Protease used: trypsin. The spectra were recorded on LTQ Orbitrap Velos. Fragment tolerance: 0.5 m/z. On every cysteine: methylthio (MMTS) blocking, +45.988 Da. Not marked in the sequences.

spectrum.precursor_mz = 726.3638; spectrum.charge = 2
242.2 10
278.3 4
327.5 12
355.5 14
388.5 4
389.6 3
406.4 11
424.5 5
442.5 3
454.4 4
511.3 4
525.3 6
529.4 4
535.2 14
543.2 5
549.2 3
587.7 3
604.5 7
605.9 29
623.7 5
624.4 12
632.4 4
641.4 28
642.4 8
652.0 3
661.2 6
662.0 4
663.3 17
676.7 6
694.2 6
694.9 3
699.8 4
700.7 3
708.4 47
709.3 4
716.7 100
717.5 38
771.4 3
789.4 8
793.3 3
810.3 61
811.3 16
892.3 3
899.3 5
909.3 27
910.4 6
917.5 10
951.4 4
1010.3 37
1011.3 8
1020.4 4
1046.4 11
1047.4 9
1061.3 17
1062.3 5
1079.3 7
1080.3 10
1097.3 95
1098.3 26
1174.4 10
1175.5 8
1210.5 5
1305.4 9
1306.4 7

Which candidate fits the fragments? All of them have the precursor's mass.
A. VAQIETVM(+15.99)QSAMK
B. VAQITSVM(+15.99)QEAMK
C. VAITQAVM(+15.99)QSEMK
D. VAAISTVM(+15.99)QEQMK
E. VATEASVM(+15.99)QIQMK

D

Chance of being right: 99%
Fragment ions: 278.3 [y2] | 406.4 [y3] | 535.2 [y4] | 663.3 [y5] | 810.3 [y6] | 909.3 [y7] | 1010.3 [y8] | 1097.3 [y9] | 549.2 [y9++] | 1210.5 [y10] | 605.9 [y10++] | 641.4 [y11++] | 242.2 [b3] | 355.5 [b4] | 543.2 [b6] | 789.4 [b8] | 917.5 [b9] | 1046.4 [b10] | 1174.4 [b11] | 1305.4 [b12] | 793.3 [y6-NH3] | 892.3 [y7-NH3] | 1080.3 [y9-NH3] | 525.3 [b6-H2O] | 624.4 [b7-H2O] | 771.4 [b8-H2O] | 899.3 [b9-H2O] | 811.3 [y6 isotope] | 910.4 [y7 isotope] | 1011.3 [y8 isotope] | 1047.4 [b10 isotope] | 1098.3 [y9 isotope] | 1175.5 [b11 isotope] | 1306.4 [b12 isotope]